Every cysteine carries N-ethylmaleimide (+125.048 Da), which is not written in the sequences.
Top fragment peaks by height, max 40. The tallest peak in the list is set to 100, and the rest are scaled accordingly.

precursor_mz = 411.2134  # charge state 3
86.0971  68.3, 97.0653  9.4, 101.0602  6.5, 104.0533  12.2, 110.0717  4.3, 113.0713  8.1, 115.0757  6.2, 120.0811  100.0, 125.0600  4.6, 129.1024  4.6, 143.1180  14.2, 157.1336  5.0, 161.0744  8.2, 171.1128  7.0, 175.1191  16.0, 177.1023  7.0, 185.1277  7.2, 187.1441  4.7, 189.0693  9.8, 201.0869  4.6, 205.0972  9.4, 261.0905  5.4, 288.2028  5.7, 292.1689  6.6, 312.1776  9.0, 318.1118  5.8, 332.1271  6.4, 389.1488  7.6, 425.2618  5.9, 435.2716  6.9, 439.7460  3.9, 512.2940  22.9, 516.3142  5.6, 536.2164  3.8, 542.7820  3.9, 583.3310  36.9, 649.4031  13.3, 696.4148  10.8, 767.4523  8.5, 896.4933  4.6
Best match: FGMEAIASLHR - near certain
PTMs: none; Calculated mass: 1230.6179 Da; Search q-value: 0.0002; Precursor neutral mass: 1230.618 Da; Order not fixed by the main ion series: none
Marked peaks:
* 175.1191 = y1
* 312.1776 = y2
* 425.2618 = y3
* 512.2940 = y4
* 583.3310 = y5
* 292.1689 = y5^2+
* 696.4148 = y6
* 767.4523 = y7
* 896.4933 = y8
* 542.7820 = y10^2+
* 205.0972 = b2
* 536.2164 = b5
* 439.7460 = y8-H2O^2+
* 177.1023 = a2
* 157.1336 = internal AI-CO
* 161.0744 = internal GM-CO
* 185.1277 = internal AI
* 189.0693 = internal GM
* 201.0869 = internal EA
* 261.0905 = internal ME
* 318.1118 = internal GME
* 332.1271 = internal MEA
* 389.1488 = internal GMEA
* 86.0971 = immonium L/I
* 104.0533 = immonium M
* 110.0717 = immonium H
* 120.0811 = immonium F

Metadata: The analysed material came from Drosophila melanogaster. Sample conditions: strain: S2R+; material: cells; silac mix: Hakai knockdown (heavy) vs lacZ control knockdown (light), forward. The protein sample was treated with trypsin for digestion. The instrument was Q Exactive Plus, and the fragmentation method was HCD.